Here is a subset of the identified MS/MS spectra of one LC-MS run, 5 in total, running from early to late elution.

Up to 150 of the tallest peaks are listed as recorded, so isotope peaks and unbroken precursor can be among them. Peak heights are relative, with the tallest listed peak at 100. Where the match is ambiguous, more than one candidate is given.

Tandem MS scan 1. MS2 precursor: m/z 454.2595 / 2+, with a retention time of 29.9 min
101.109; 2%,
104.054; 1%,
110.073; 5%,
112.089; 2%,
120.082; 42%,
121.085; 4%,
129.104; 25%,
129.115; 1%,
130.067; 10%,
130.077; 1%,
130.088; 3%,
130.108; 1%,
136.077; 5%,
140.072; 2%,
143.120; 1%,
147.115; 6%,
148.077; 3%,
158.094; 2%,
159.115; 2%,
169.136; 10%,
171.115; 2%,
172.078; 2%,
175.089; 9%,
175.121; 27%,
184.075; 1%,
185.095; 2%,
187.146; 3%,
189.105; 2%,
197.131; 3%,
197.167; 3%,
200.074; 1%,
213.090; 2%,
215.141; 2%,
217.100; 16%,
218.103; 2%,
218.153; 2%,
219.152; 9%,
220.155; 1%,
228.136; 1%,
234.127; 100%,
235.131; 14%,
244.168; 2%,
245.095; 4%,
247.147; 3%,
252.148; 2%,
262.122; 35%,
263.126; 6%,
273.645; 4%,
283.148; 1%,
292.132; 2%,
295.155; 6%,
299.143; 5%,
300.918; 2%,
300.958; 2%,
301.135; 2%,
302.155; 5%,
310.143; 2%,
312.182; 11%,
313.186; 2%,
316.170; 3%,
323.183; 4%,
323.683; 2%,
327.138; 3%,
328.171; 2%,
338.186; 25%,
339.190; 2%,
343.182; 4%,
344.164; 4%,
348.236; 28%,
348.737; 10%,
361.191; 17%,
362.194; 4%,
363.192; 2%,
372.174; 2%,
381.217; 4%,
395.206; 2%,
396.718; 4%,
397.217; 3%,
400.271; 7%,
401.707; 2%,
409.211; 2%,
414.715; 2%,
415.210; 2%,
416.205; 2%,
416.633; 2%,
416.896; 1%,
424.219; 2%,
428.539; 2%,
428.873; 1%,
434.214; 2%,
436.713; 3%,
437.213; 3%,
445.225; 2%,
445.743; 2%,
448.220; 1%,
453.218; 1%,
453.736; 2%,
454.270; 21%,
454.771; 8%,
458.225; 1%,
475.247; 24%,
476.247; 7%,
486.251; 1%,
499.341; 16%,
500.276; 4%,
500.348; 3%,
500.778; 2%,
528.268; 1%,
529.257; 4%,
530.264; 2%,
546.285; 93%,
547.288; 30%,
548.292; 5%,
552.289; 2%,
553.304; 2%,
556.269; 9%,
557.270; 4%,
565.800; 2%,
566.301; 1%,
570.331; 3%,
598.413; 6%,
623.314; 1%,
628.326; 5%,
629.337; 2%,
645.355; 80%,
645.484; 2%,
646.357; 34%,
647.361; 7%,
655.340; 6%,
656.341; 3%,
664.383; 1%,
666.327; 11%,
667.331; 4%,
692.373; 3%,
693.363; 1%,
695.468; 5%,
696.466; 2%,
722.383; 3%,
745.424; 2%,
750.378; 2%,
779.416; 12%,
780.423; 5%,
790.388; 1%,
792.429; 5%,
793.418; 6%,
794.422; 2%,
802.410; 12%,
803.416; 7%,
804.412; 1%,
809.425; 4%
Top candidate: KLNVDYR
Confidence in the match: good
Runners-up: none
Chemical formula: C40H66N12O12; Calculated monoisotopic mass: 906.4923 Da
Peak assignments: 175.121 y1+ | 338.186 y2+ | 779.416 y6+ | 666.327 y5+ | 219.152 b4-H2O++ | 136.077 Y immonium | 780.423 y6+ 13C | 667.331 y5+ 13C | 570.331 b5+ | 339.190 y2+ 13C | 552.289 y4+ | 445.743 precursor-NH3++ | 112.089 R-NH3 immonium | 158.094 y1-NH3+ | 101.109 a1+ | 553.304 b5-NH3+ | 129.115 R immonium
Likely also present: NFVAYHR [z=2] - 262.122 b2+ | 312.182 y2+ | 361.191 b3+ | 475.247 y3+ | 546.285 y4+ | 645.355 y5+ | 792.429 y6+

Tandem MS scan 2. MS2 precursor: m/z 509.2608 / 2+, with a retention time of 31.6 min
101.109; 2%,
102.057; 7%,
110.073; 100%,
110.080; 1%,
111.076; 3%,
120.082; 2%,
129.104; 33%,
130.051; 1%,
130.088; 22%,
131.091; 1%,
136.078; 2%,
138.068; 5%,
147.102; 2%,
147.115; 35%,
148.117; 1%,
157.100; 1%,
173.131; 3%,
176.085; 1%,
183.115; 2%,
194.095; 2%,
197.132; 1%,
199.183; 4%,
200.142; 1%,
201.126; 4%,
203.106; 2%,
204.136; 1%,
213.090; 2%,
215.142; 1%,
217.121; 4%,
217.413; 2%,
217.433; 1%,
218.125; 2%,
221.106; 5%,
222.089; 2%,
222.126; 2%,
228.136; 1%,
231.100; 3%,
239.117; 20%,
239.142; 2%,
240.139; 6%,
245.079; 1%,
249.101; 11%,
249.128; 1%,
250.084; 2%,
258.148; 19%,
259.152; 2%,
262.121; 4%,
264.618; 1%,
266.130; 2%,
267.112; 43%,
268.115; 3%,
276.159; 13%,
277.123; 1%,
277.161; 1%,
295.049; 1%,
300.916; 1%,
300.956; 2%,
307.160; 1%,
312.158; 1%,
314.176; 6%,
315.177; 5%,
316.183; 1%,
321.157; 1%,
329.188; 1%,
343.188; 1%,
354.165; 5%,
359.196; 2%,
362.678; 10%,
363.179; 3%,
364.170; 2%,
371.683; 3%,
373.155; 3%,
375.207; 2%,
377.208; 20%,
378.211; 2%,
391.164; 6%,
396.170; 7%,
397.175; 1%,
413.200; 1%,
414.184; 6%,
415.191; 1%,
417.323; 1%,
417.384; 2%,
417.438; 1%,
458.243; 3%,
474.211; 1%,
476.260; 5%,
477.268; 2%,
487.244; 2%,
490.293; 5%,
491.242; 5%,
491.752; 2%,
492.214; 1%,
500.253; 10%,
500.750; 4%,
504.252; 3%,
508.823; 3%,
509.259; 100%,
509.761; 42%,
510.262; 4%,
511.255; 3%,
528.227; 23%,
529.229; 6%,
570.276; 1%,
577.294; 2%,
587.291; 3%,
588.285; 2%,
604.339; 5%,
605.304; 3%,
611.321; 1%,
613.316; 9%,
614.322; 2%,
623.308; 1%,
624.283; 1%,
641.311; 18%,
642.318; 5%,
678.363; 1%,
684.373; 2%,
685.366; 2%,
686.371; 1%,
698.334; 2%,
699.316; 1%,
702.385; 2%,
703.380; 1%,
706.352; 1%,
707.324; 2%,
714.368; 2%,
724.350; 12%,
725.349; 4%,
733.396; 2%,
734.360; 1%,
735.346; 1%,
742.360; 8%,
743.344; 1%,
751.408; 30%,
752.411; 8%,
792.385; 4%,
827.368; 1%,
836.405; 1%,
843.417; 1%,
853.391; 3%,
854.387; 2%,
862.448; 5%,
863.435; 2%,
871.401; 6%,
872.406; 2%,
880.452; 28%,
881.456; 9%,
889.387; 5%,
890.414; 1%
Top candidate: HEFNITEK
Confidence in the match: firm
Runners-up: none
Chemical formula: C45H68N12O15; Calculated monoisotopic mass: 1016.4927 Da
Peak assignments: 110.073 H immonium | 509.259 precursor++ | 267.112 b2+ | 509.761 precursor++ 13C | 147.115 y1+ | 129.104 y1-H2O+ | 751.408 y6+ | 880.452 y7+ | 528.227 b4+ | 130.088 y1-NH3+ | 239.117 a2+ | 377.208 y3+ | 258.148 y2-H2O+ | 641.311 b5+ | 276.159 y2+ | 724.350 b6-H2O+ | 249.101 b2-H2O+ | 362.678 b6-H2O++ | 500.253 precursor-H2O++ | 613.316 a5+ | 881.456 y7+ 13C | 752.411 y6+ 13C | 742.360 b6+ | 102.057 E immonium | 396.170 b3-H2O+ | 871.401 b7+ | 391.164 internal EFN | 414.184 b3+ | 529.229 b4+ 13C | 604.339 y5+ | 642.318 b5+ 13C | 490.293 y4+ | 862.448 y7-H2O+ | 262.121 internal FN | 725.349 b6-H2O+ 13C | 510.262 precursor++ 13C2 | 268.115 b2+ 13C | 371.683 b6++ | 853.391 b7-H2O+ | 363.179 b6-H2O++ 13C | 373.155 internal EFN-H2O | 111.076 H immonium 13C | 504.252 internal EFNI | 231.100 internal TE | 259.152 y2-H2O+ 13C | 120.082 F immonium | 614.322 a5+ 13C | 375.207 internal FNI | 378.211 y3+ 13C | 359.196 y3-H2O+ | 733.396 y6-H2O+ | 714.368 a6+ | 101.109 K immonium | 872.406 b7+ 13C | 203.106 internal TE-CO | 213.090 internal TE-H2O | 228.136 internal NI | 329.188 internal NIT | 197.132 internal IT-H2O | 397.175 b3-H2O+ 13C | 215.142 internal IT | 249.128 internal EF-CO | 321.157 b5++ | 277.161 y2+ 13C | 415.191 b3+ 13C | 624.283 b5-NH3+ | 264.618 b4++ | 277.123 internal EF | 131.091 y1-NH3+ 13C | 148.117 y1+ 13C | 200.142 internal NI-CO | 312.158 b5-H2O++

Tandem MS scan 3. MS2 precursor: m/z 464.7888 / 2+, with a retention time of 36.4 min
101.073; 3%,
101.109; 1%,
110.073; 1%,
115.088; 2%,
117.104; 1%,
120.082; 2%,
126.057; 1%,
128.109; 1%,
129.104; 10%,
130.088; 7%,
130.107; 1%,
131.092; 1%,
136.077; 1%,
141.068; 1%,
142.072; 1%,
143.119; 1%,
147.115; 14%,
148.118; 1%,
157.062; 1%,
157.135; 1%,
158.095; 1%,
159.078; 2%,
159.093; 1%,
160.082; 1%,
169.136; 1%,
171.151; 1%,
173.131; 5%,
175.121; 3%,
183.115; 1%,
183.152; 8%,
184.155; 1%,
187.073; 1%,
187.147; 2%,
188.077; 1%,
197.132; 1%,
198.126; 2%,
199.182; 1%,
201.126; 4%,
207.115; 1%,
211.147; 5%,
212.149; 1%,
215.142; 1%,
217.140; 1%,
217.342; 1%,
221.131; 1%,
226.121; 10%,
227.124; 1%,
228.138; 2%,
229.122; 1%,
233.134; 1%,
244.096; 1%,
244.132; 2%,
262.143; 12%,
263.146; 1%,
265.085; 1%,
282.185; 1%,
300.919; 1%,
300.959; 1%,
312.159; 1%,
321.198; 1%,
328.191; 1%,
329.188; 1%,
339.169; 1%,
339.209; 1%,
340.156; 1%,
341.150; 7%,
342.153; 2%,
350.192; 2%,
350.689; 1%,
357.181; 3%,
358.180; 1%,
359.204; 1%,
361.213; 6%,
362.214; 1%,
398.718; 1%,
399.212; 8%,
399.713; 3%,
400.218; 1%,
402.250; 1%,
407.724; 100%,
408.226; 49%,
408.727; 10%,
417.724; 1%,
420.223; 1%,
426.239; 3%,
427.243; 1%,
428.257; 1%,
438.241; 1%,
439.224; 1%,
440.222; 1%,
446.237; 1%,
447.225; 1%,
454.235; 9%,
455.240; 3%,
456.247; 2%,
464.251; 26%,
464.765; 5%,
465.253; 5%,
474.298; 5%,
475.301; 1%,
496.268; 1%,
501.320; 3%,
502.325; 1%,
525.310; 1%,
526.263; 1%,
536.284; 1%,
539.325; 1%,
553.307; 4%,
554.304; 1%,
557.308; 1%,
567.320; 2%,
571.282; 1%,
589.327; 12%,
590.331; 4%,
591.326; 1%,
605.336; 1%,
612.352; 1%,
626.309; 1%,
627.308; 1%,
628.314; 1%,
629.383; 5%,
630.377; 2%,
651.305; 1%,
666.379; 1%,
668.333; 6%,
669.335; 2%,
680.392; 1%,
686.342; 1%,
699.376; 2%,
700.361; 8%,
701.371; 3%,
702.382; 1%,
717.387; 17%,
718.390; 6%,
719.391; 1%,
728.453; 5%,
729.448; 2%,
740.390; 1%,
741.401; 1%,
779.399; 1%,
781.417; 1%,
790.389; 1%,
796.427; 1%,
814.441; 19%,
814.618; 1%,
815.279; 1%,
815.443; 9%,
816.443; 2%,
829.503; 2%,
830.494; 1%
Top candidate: VTVQVQVR
Confidence in the match: good
Runners-up: none
Chemical formula: C40H73N13O12; Calculated monoisotopic mass: 927.5502 Da
Peak assignments: 173.131 a2+ | 629.383 y5+ | 728.453 y6+ | 201.126 b2+ | 175.121 y1+ | 501.320 y4+ | 101.073 Q immonium | 829.503 y7+ | 183.115 b2-H2O+ | 282.185 b3-H2O+ | 402.250 y3+ | 612.352 y5-NH3+ | 158.095 y1-NH3+ | 502.325 y4+ 13C | 428.257 b4+
Likely also present: LPQDIVDK [z=2] - 147.115 y1+ | 211.147 b2+ | 262.143 y2+ | 339.209 b3+ | 361.213 y3+ | 454.235 b4+ | 474.298 y4+ | 567.320 b5+ | 589.327 y5+ | 717.387 y6+ | 781.417 b7+ | 814.441 y7+

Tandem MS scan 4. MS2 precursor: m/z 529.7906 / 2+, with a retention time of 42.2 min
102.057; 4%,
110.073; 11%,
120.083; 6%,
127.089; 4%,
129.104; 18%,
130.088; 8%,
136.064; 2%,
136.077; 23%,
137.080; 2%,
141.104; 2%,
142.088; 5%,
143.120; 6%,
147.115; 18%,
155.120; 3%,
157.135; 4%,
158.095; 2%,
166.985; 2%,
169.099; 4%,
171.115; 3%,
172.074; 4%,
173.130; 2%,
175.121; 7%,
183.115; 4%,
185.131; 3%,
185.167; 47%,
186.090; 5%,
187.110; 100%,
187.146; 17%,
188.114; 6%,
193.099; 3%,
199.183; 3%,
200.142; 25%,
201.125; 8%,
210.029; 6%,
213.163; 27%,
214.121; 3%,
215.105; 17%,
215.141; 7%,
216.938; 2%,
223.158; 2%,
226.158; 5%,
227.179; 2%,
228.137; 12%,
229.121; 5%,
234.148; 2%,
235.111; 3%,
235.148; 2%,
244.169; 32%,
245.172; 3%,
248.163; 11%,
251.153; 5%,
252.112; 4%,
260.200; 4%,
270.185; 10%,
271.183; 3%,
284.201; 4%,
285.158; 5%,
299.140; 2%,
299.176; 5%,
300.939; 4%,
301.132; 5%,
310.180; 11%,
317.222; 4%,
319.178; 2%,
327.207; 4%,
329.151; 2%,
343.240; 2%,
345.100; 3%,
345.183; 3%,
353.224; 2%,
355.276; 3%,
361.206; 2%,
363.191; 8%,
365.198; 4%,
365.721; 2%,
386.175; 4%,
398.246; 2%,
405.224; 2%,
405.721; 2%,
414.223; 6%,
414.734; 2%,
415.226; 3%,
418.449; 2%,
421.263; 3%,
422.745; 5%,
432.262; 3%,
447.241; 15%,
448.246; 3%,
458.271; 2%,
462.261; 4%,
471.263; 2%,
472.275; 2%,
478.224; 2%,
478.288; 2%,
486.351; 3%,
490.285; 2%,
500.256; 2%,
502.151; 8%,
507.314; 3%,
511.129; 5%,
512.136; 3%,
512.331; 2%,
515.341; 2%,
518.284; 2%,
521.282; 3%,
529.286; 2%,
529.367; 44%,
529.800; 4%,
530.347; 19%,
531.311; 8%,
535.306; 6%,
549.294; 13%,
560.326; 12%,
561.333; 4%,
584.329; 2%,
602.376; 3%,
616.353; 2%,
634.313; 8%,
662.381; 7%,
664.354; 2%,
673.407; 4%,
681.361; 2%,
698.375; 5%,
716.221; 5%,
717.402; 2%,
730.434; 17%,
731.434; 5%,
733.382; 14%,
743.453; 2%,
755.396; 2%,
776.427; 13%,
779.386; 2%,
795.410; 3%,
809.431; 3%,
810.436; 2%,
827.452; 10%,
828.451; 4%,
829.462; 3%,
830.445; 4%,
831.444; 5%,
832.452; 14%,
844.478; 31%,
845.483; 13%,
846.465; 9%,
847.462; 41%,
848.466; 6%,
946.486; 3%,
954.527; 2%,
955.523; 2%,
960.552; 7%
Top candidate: DVNGLLHYK
Confidence in the match: firm
Runners-up: none
Chemical formula: C48H75N13O14; Calculated monoisotopic mass: 1057.5556 Da; Source protein: D-alanine--D-alanyl carrier protein ligase (dltA, A0ABP2B4D5); Organism: Leuconostoc gasicomitatum
Peak assignments: 187.110 a2+ | 844.478 y7+ | 136.077 Y immonium | 129.104 y1-H2O+ | 147.115 y1+ | 215.105 b2+ | 730.434 y6+ | 447.241 y3+ | 845.483 y7+ 13C | 560.326 y4+ | 310.180 y2+ | 110.073 H immonium | 827.452 y7-NH3+ | 130.088 y1-NH3+ | 188.114 a2+ 13C | 422.745 y7++ | 731.434 y6+ 13C | 285.158 internal NGL | 386.175 b4+ | 561.333 y4+ 13C | 828.451 y7-NH3+ 13C | 673.407 y5+ | 521.282 precursor-NH3++ | 421.263 internal GLLH | 448.246 y3+ 13C | 137.080 Y immonium 13C | 472.275 y8++ | 329.151 b3+ | 365.721 y6++
Likely also present: VLANLSVDTK [z=2] - 213.163 b2+ | 248.163 y2+ | 284.201 b3+ | 363.191 y3+ | 398.246 b4+ | 462.261 y4+ | 549.294 y5+ | 662.381 y6+ | 776.427 y7+ | 847.462 y8+ | 960.552 y9+

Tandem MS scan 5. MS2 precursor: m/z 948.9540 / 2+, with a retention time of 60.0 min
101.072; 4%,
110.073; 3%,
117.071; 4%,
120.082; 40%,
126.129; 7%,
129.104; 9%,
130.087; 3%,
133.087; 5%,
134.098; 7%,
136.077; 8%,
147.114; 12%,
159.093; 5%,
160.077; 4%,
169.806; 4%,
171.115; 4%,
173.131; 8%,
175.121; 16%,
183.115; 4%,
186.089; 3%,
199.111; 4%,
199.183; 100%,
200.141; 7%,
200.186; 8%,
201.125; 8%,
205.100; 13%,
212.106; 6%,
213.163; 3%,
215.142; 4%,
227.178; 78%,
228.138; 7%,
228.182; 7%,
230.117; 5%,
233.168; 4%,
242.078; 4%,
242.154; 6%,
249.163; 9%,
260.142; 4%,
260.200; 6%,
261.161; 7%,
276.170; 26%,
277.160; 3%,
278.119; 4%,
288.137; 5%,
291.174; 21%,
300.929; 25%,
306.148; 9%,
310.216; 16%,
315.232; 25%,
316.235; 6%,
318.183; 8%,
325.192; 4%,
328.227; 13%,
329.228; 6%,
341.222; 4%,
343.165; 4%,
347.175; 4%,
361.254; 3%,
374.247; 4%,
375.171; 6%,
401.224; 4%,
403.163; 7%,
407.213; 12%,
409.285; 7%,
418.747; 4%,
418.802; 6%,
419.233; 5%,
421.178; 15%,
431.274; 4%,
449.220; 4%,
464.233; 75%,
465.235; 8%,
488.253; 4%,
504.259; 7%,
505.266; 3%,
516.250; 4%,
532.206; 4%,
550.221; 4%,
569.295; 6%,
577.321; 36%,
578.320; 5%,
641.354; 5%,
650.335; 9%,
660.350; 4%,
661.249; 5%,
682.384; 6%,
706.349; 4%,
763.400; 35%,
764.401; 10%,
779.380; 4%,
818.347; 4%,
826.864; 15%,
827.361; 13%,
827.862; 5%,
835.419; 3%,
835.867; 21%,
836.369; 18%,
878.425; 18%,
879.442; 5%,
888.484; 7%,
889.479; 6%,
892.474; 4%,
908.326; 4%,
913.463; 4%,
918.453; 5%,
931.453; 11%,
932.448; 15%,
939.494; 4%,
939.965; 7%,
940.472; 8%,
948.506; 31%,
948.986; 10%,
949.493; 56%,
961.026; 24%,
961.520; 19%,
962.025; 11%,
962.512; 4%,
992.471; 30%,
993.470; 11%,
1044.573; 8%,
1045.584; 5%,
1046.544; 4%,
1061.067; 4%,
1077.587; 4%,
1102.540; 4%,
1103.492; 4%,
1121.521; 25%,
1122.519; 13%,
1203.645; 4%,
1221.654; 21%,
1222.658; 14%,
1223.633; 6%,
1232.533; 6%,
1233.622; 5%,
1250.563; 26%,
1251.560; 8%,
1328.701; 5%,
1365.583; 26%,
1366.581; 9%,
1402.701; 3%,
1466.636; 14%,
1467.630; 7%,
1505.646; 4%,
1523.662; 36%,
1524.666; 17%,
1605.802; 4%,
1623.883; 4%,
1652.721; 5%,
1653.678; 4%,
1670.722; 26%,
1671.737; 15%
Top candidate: LIFGTDEENDWLGMTR
Confidence in the match: firm
Runners-up: none
Chemical formula: C83H125N21O28S; Calculated monoisotopic mass: 1895.8724 Da
Peak assignments: 199.183 a2+ | 227.178 b2+ | 464.233 y4+ | 120.082 F immonium | 1523.662 y13+ | 577.321 y5+ | 763.400 y6+ | 992.471 y8+ | 1250.563 y10+ | 1365.583 y11+ | 276.170 y2+ | 1670.722 y14+ | 1121.521 y9+ | 835.867 y14++ | 836.369 y14++ 13C | 878.425 y7+ | 1524.666 y13+ 13C | 175.121 y1+ | 421.178 internal FGTD | 826.864 y14-H2O++ | 1671.737 y14+ 13C | 1466.636 y12+ | 827.361 y14-H2O++ 13C | 205.100 internal FG | 1122.519 y9+ 13C | 407.213 y3+ | 993.470 y8+ 13C | 764.401 y6+ 13C | 1366.581 y11+ 13C | 306.148 internal FGT | 465.235 y4+ 13C | 1251.560 y10+ 13C | 318.183 internal IFG | 200.186 a2+ 13C | 228.182 b2+ 13C | 1467.630 y12+ 13C | 261.161 internal IF | 288.137 internal FGT-H2O | 578.320 y5+ 13C | 159.093 W immonium | 1652.721 y14-H2O+ | 419.233 internal IFGT | 827.862 y14-H2O++ 13C2 | 1505.646 y13-H2O+ | 1103.492 y9-H2O+ | 431.274 b4+ | 171.115 internal LG | 233.168 internal IF-CO | 374.247 b3+

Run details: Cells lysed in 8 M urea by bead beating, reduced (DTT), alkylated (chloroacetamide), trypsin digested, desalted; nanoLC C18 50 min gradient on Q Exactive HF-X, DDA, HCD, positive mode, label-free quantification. Sample details: material: bacterial cells; medium: meat simulation medium; time: exponential growth phase. The proteins had been digested by trypsin. Instrument used: Q Exactive HF-X. Fragmentation used: HCD.